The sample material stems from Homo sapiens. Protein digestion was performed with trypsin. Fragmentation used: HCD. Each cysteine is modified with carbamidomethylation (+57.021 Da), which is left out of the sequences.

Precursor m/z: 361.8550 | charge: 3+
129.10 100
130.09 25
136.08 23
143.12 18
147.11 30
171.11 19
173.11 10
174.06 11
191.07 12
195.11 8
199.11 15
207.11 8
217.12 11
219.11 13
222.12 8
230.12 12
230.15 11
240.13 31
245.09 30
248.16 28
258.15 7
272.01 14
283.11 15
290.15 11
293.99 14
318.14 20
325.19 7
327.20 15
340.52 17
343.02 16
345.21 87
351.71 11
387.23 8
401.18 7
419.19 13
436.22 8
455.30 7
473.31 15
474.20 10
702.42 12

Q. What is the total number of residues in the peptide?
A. Its length is 9 residues.

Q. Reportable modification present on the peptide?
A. Yes, the peptide bears oxidation on M1.

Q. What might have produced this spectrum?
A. M[+15.9949]YATQKPTK, probability 0.99

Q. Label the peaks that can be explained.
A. y1+ (147.11); y2+ (248.16); y3+ (345.21); y3++ (173.11); y4+ (473.31); y6+ (702.42); y6++ (351.71); y7++ (387.23); y1-H2O+ (129.10); y1-NH3+ (130.09); y2-H2O+ (230.15); y3-H2O+ (327.20); y4-H2O+ (455.30); b3-CH4SO+ (318.14); b4-CH4SO+ (419.19); a2+ (283.11); precursor-CH4SO+++ (340.52); int. PT-CO (171.11); int. PT (199.11); int. TQ (230.12); immonium Y (136.08)

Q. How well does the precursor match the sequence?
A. Taking 361.8550 as the calculated m/z, the error equals +0.1 ppm.

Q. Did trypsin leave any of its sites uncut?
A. There are none.